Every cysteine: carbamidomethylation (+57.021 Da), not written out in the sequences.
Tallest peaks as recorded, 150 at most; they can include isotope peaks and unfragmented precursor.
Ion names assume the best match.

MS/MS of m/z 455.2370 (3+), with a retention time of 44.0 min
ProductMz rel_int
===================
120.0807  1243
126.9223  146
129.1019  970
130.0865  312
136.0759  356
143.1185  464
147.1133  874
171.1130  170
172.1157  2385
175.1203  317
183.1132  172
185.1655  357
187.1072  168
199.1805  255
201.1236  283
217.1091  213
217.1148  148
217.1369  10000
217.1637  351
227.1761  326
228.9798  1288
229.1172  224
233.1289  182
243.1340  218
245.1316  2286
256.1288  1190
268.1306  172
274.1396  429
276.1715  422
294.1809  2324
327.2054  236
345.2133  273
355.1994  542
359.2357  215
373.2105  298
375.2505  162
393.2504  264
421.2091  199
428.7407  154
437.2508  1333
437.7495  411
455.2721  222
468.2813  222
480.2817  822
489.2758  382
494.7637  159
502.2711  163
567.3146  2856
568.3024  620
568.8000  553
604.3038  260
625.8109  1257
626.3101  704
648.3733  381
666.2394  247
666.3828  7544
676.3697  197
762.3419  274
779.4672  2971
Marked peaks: 437.2508: y7 2+, 625.8109: y10 2+, 120.0807: imm(F), 626.3101: y10 2+ iso1, 568.3024: y9 2+, 568.8000: y9 2+ iso1, 437.7495: y7 2+ iso1, 489.2758: y4, 175.1203: y1, 201.1236: a2, 604.3038: b5, 229.1172: b2, 494.7637: y8 2+, 428.7407: y7-NH3 2+
First choice: IDFDIRDSLNR
Estimated probability: 90%
Other possibilities: none close
Theoretical neutral mass: 1362.6892 Da
Precursor error: -0.0 ppm
Matched intensity: 15%
Cleavages seen: 7 of 10
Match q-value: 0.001
Neutral mass: 1362.689 Da
Residues the ladder does not order: R6-D7, S8-N10
Probably mixed in: MLVSSVFK/2 at m/z 455.76, with 147.1133: y1, 245.1316: b2, 294.1809: y2, 393.2504: y3, 480.2817: y4, 567.3146: y5, 666.3828: y6, 779.4672: y7

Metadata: Experimental condition: organism: Metallosphaera javensis; material: whole cells; treatment: none (host monoculture). Proteolysis was carried out with trypsin. Instrument: Orbitrap Exploris 480; fragmentation: HCD.